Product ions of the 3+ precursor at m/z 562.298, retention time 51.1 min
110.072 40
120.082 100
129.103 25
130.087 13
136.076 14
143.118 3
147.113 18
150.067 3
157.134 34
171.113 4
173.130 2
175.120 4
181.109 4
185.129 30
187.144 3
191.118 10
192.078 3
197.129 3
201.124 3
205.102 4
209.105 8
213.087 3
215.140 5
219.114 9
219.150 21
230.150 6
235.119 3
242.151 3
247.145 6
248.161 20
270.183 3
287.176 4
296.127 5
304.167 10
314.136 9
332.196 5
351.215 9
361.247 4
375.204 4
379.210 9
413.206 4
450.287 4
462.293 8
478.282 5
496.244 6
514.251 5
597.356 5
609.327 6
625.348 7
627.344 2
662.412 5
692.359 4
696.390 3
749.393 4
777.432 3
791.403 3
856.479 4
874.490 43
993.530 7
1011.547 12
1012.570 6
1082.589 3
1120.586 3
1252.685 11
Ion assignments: 175.120 (y1), 749.393 (y6), 375.204 (y6²⁺), 993.530 (y8), 230.150 (b2), 692.359 (b6), 120.082 (immonium F), 136.076 (immonium Y)
Candidate: KTADIYPFPISNYR (highly likely, 90%)
PTMs: none
Formula: C79H117N19O22
Theoretical neutral mass: 1683.8621 Da
Share of listed intensity explained: 23%
Bond coverage: 4 of 13
Likely also present: IAFVGLAHPDTVTLTK [z=3] - 147.113 (y1), 185.129 (b2), 248.161 (y2), 332.196 (b3), 361.247 (y3), 462.293 (y4), 662.412 (y6), 777.432 (y7), 874.490 (y8), 1011.547 (y9), 1082.589 (y10), 1252.685 (y12)

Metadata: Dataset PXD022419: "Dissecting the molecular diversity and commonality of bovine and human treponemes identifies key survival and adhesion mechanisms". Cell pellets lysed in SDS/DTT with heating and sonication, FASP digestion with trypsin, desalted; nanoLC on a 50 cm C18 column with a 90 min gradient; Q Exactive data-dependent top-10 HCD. Experimental condition: material: cell pellet. The proteins had been digested by trypsin. For these measurements the instrument was Q Exactive.